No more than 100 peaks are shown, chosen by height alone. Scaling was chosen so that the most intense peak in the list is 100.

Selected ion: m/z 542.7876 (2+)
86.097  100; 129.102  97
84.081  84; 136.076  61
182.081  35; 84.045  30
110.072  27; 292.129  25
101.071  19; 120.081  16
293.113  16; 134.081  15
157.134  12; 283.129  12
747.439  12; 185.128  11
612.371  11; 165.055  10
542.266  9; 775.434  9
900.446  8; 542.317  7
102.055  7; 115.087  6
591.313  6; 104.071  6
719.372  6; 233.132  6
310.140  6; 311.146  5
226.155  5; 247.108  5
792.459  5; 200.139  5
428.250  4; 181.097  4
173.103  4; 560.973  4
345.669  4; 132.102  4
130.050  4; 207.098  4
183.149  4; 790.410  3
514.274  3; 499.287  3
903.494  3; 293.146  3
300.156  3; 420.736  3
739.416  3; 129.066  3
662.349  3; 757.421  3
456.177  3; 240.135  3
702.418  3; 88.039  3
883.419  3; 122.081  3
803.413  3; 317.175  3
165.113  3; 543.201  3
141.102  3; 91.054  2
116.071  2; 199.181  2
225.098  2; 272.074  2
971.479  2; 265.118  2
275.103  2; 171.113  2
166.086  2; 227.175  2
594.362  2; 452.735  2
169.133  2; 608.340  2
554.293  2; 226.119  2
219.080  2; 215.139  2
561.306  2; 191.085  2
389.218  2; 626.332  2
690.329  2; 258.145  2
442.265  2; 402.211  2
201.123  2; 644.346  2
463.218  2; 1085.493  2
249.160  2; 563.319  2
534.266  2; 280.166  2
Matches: {"LAKEGLYQY": "99%"}
Chemical formula: C51H77N11O15; Monoisotopic mass: 1083.5601 Da; Matched intensity: 55%; Backbone bonds with an ion: 7 of 8; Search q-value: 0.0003
Peaks accounted for:
m/z 182.08: y1
m/z 310.14: y2
m/z 900.45: y7
m/z 971.48: y8
m/z 185.13: b2
m/z 442.27: b4
m/z 499.29: b5
m/z 612.37: b6
m/z 775.43: b7
m/z 903.49: b8
m/z 292.13: y2-H2O
m/z 293.11: y2-NH3
m/z 456.18: y3-NH3
m/z 883.42: y7-NH3
m/z 594.36: b6-H2O
m/z 757.42: b7-H2O
m/z 157.13: a2
m/z 747.44: a7
m/z 300.16: int(EGL)
m/z 428.25: int(KEGL)
m/z 463.22: int(EGLY)
m/z 84.05: imm(E-H2O)
m/z 84.08: imm(K-NH3)
m/z 86.10: imm(L/I)
m/z 101.07: imm(Q)
m/z 102.06: imm(E)
m/z 136.08: imm(Y)

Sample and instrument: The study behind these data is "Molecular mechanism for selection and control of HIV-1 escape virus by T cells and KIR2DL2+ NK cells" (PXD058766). Species listed for the study: Homo sapiens and Human immunodeficiency virus 1. The sample: strain: CD4.221-C*12:02; material: B lymphoblastoid cells; treatment: HIV-1 NL4-3 PolV472A infection; genotype: virus Pol V472A mutant; time: 3 days post infection; extract: HLA class I peptides (W6/32 immunoprecipitation); fraction: even fraction pool. Prep note: protease digestion skipped. Spectra from Q Exactive HF.